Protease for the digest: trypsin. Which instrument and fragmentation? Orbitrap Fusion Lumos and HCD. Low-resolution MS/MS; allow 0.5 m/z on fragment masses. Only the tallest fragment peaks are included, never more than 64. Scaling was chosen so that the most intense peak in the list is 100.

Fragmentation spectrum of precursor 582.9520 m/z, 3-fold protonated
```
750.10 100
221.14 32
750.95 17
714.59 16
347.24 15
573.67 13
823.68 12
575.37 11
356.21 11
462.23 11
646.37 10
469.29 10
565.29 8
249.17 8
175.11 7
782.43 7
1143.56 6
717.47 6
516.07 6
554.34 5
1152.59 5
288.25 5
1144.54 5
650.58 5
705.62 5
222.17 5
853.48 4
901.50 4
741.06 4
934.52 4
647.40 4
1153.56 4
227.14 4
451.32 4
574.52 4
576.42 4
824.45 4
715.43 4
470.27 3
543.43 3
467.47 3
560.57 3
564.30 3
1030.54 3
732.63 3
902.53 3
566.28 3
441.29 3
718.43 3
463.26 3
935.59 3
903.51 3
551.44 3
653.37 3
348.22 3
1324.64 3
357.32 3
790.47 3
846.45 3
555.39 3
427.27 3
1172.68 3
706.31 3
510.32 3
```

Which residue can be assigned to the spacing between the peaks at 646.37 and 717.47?
Gap 71.10: alanine (A), residue mass 71.04.

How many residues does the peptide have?
Peptide length = 16 residues.

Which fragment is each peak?
y1 +R: 175.11
y3 +GD: 347.24
y4 +D: 462.23
y5 +I: 575.37
y5++: 288.25
y6 +A: 646.37
y7 +A: 717.47
y8 +E: 846.45
y11 +PAE: 1143.56
y12++ +R: 650.58
y13++ +Q: 714.59
y14++ +A: 750.10
y15++ +F: 823.68
b2 +TF: 249.17
b8: 901.50
b8++: 451.32
b9 +E: 1030.54
b10++ +A: 551.44
b11 +A: 1172.68
a2: 221.14
y4 iso1: 463.26
y5 iso1: 576.42
y6 iso1: 647.40
y7 iso1: 718.43
b8 iso1: 902.53
y11 iso1: 1144.54

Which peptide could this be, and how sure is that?
TFAQRPAEEAAIDGDR (very strong, 99%)

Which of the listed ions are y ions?
y1, y3, y4, y5, y6, y7, y8, y11, y12, y13, y14 and y15.

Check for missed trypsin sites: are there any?
There are none.

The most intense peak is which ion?
What appears at m/z 750.10 is y14++, namely the last 14 residues (AQRPAEEAAIDGDR), charge 2+.

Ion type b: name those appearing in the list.
b2, b8, b9, b10 and b11.